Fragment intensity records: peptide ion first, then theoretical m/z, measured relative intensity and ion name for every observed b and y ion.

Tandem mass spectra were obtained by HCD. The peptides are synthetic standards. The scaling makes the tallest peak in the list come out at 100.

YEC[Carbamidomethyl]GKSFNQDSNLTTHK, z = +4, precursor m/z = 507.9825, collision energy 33
```
147.113 ... 24 <y1>
243.637 ... 5 <y4 2+>
284.172 ... 45 <y2>
293.113 ... 63 <b2>
300.179 ... 9 <y5 2+>
357.201 ... 5 <y6 2+>
385.219 ... 43 <y3>
400.717 ... 7 <y7 2+>
436.684 ... 3 <b7 2+>
453.144 ... 10 <b3>
458.230 ... 3 <y8 2+>
486.267 ... 100 <y4>
493.705 ... 6 <b8 2+>
510.165 ... 3 <b4>
522.259 ... 4 <y9 2+>
557.735 ... 5 <b9 2+>
579.281 ... 3 <y10 2+>
599.351 ... 41 <y5>
615.248 ... 10 <b10 2+>
638.260 ... 4 <b5>
658.764 ... 6 <b11 2+>
713.394 ... 25 <y6>
725.292 ... 5 <b6>
788.889 ... 6 <y14 2+>
800.426 ... 31 <y7>
872.361 ... 4 <b7>
915.453 ... 22 <y8>
986.404 ... 5 <b8>
1043.512 ... 5 <y9>
```

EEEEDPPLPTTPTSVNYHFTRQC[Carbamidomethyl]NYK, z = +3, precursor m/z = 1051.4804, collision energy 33
```
147.113 ... 2 <y1>
259.092 ... 35 <b2>
310.176 ... 4 <y2>
388.135 ... 13 <b3>
424.219 ... 4 <y3>
517.178 ... 5 <b4>
584.250 ... 5 <y4>
627.296 ... 3 <y9 2+>
632.205 ... 5 <b5>
708.828 ... 4 <y10 2+>
712.308 ... 4 <y5>
729.257 ... 3 <b6>
765.849 ... 3 <y11 2+>
815.383 ... 2 <y12 2+>
826.310 ... 4 <b7>
858.899 ... 4 <y13 2+>
868.409 ... 5 <y6>
909.423 ... 2 <y14 2+>
939.394 ... 13 <b8>
957.949 ... 46 <y15 2+>
969.457 ... 9 <y7>
1008.473 ... 19 <y16 2+>
1058.997 ... 7 <y17 2+>
1107.523 ... 100 <y18 2+>
1116.526 ... 16 <y8>
1164.066 ... 9 <y19 2+>
1212.592 ... 21 <y20 2+>
1253.584 ... 16 <y9>
1261.118 ... 68 <y21 2+>
1416.648 ... 5 <y10>
1530.691 ... 11 <y11>
1629.759 ... 2 <y12>
1914.892 ... 9 <y15>
```

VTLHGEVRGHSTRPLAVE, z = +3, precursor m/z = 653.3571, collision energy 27
```
148.060 ... 12 <y1>
201.123 ... 17 <b2>
247.129 ... 3 <y2>
446.754 ... 2 <b8 2+>
451.266 ... 15 <b4>
475.264 ... 1 <b9 2+>
508.288 ... 2 <b5>
528.303 ... 1 <y5>
533.786 ... 1 <y10 2+>
543.794 ... 4 <b10 2+>
587.310 ... 15 <b11 2+>
611.836 ... 2 <y11 2+>
637.330 ... 7 <b6>
661.370 ... 27 <y12 2+>
715.884 ... 2 <b13 2+>
725.892 ... 7 <y13 2+>
754.402 ... 100 <y14 2+>
785.452 ... 1 <y7>
820.953 ... 1 <b15 2+>
822.932 ... 69 <y15 2+>
856.471 ... 4 <b16 2+>
872.484 ... 2 <y8>
879.474 ... 36 <y16 2+>
892.500 ... 1 <b8>
906.005 ... 6 <b17 2+>
929.998 ... 10 <y17 2+>
```

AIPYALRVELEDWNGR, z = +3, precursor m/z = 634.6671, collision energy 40
```
175.119 ... 20 <y1>
185.128 ... 20 <b2>
232.140 ... 10 <y2>
282.181 ... 1 <b3>
346.183 ... 12 <y3>
445.245 ... 3 <b4>
532.263 ... 93 <y4>
637.318 ... 6 <y10 2+>
647.290 ... 22 <y5>
685.869 ... 1 <b12 2+>
693.860 ... 12 <y11 2+>
729.378 ... 85 <y12 2+>
776.332 ... 13 <y6>
785.467 ... 1 <b7>
810.910 ... 100 <y13 2+>
859.436 ... 52 <y14 2+>
889.416 ... 13 <y7>
1018.459 ... 10 <y8>
1117.527 ... 13 <y9>
```

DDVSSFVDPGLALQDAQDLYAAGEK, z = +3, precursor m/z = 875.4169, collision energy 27
```
147.113 ... 8 <y1>
231.061 ... 15 <b2>
330.130 ... 25 <b3>
333.177 ... 24 <y3>
404.214 ... 20 <y4>
417.162 ... 12 <b4>
475.251 ... 25 <y5>
504.194 ... 7 <b5>
638.314 ... 32 <y6>
651.262 ... 18 <b6>
654.807 ... 6 <y12 2+>
711.349 ... 5 <y13 2+>
750.330 ... 13 <b7>
751.398 ... 15 <y7>
865.357 ... 10 <b8>
866.425 ... 33 <y8>
880.447 ... 100 <y17 2+>
937.960 ... 21 <y18 2+>
987.494 ... 5 <y19 2+>
994.484 ... 32 <y9>
1019.432 ... 7 <b10>
1065.521 ... 31 <y10>
1132.516 ... 10 <b11>
1180.548 ... 60 <y11>
1203.553 ... 17 <b12>
1308.607 ... 34 <y12>
1421.691 ... 18 <y13>
1444.695 ... 6 <b14>
1492.728 ... 24 <y14>
```

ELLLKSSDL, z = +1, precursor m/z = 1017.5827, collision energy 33
```
132.102 ... 2 <y1>
243.134 ... 100 <b2>
247.129 ... 3 <y2>
356.218 ... 90 <b3>
421.193 ... 3 <y4>
469.302 ... 13 <b4>
549.288 ... 59 <y5>
597.397 ... 3 <b5>
662.372 ... 20 <y6>
684.429 ... 19 <b6>
771.461 ... 5 <b7>
775.456 ... 5 <y7>
886.488 ... 9 <b8>
```

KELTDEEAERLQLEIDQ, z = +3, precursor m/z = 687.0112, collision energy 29
```
147.076 ... 61 <y1>
258.145 ... 3 <b2>
262.103 ... 64 <y2>
371.229 ... 9 <b3>
375.187 ... 8 <y3>
472.277 ... 2 <b4>
504.230 ... 2 <y4>
587.304 ... 8 <b5>
601.288 ... 5 <b10 2+>
617.314 ... 1 <y5>
657.830 ... 8 <b11 2+>
716.346 ... 3 <b6>
721.860 ... 38 <b12 2+>
778.402 ... 31 <b13 2+>
842.923 ... 100 <b14 2+>
845.389 ... 4 <b7>
899.465 ... 29 <b15 2+>
916.426 ... 2 <b8>
956.979 ... 45 <b16 2+>
1045.468 ... 1 <b9>
1442.712 ... 1 <b12>
```

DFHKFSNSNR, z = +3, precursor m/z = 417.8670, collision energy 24
```
175.119 ... 7 <y1>
263.103 ... 6 <b2>
289.138 ... 1 <y5 2+>
289.162 ... 6 <y2>
338.166 ... 3 <b5 2+>
362.672 ... 1 <y6 2+>
376.194 ... 40 <y3>
381.682 ... 3 <b6 2+>
400.162 ... 5 <b3>
426.720 ... 25 <y7 2+>
490.237 ... 16 <y4>
495.249 ... 100 <y8 2+>
528.257 ... 3 <b4>
568.783 ... 3 <y9 2+>
577.269 ... 16 <y5>
675.325 ... 2 <b5>
724.337 ... 22 <y6>
762.357 ... 3 <b6>
852.432 ... 5 <y7>
```

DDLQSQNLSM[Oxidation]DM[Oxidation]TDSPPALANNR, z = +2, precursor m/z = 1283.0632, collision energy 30
```
175.119 ... 6 <y1>
231.061 ... 3 <b2>
289.162 ... 10 <y2>
344.145 ... 12 <b3>
403.205 ... 25 <y3>
472.204 ... 9 <b4>
474.242 ... 45 <y4>
559.236 ... 7 <b5>
587.326 ... 24 <y5>
658.363 ... 5 <y6>
687.294 ... 4 <b6>
755.416 ... 18 <y7>
801.337 ... 8 <b7>
852.469 ... 100 <y8>
914.421 ... 16 <b8>
939.501 ... 35 <y9>
1001.453 ... 1 <b9>
1054.528 ... 10 <y10>
1155.575 ... 10 <y11>
1302.611 ... 3 <y12>
1417.638 ... 5 <y13>
1564.673 ... 2 <y14>
```

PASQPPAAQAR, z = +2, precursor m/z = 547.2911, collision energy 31
```
169.097 ... 19 <b2>
175.119 ... 3 <y1>
256.129 ... 10 <b3>
355.701 ... 22 <y7 2+>
384.188 ... 28 <b4>
481.241 ... 4 <b5>
613.342 ... 16 <y6>
710.394 ... 100 <y7>
838.453 ... 6 <y8>
925.485 ... 19 <y9>
996.522 ... 8 <y10>
```

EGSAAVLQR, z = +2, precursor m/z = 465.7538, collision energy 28
```
175.119 ... 52 <y1>
187.071 ... 5 <b2>
274.103 ... 9 <b3>
303.178 ... 52 <y2>
416.262 ... 94 <y3>
515.330 ... 100 <y4>
586.367 ... 88 <y5>
657.404 ... 28 <y6>
744.436 ... 20 <y7>
801.458 ... 8 <y8>
```

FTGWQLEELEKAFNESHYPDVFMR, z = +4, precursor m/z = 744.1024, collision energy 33
```
175.119 ... 15 <y1>
249.123 ... 34 <b2>
306.145 ... 4 <b3>
382.692 ... 6 <y6 2+>
453.228 ... 7 <y3>
464.223 ... 11 <y7 2+>
492.224 ... 3 <b4>
532.753 ... 5 <y8 2+>
552.296 ... 28 <y4>
576.269 ... 8 <y9 2+>
580.944 ... 3 <y14 3+>
667.323 ... 4 <y5>
697.812 ... 4 <y11 2+>
747.681 ... 6 <y18 3+>
764.376 ... 100 <y6>
771.346 ... 7 <y12 2+>
785.376 ... 14 <y19 3+>
806.864 ... 11 <y13 2+>
828.062 ... 9 <y20 3+>
870.912 ... 12 <y14 2+>
909.095 ... 18 <y22 3+>
927.439 ... 36 <y7>
935.433 ... 11 <y15 2+>
942.778 ... 5 <y23 3+>
991.975 ... 10 <y16 2+>
1056.496 ... 12 <y17 2+>
1064.498 ... 8 <y8>
1121.018 ... 17 <y18 2+>
1151.530 ... 9 <y9>
1177.560 ... 18 <y19 2+>
1233.579 ... 7 <b10>
1241.589 ... 4 <y20 2+>
1541.684 ... 3 <y12>
1612.721 ... 4 <y13>
```